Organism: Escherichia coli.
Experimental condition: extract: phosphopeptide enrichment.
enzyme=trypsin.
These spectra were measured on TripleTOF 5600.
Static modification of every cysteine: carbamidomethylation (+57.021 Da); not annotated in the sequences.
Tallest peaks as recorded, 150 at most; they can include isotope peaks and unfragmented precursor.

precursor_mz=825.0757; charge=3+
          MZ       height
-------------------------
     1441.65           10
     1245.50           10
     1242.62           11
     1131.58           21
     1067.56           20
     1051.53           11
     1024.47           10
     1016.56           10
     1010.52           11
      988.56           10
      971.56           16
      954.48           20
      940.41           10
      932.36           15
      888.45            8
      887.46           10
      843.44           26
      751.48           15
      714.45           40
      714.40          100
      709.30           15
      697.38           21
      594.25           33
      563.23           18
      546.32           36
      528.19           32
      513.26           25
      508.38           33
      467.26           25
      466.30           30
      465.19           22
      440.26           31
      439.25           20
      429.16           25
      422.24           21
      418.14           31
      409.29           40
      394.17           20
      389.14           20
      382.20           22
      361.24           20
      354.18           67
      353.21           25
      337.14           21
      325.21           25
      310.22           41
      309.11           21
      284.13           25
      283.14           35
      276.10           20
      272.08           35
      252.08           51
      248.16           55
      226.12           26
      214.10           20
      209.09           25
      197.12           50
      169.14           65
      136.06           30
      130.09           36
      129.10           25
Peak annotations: 714.40 (y7), 354.18 (int PANA), 248.16 (y2), 546.32 (y5), 283.14 (int PAN), 440.26 (b4), 418.14 (int CQE), 226.12 (b2-H2O), 843.44 (y8), 467.26 (int PANAL), 422.24 (y8++), 697.38 (y7-NH3), 361.24 (y3), 954.48 (y9-NH3), 1067.56 (b11), 751.48 (b7)
Candidate peptides:
  DKPVIVVDGSGM(ox)QCQEPANALTK, fairly high
Modified residues: oxidation on M12 | Chemical formula: C103H173N29O37S2 | Error: +2.6 ppm | Cleavages seen: 8 of 22 | Residues the ladder does not order: D1-V4, I5-V7, D8-G11, M12-Q15, P17-A18, N19-A20, T22-K23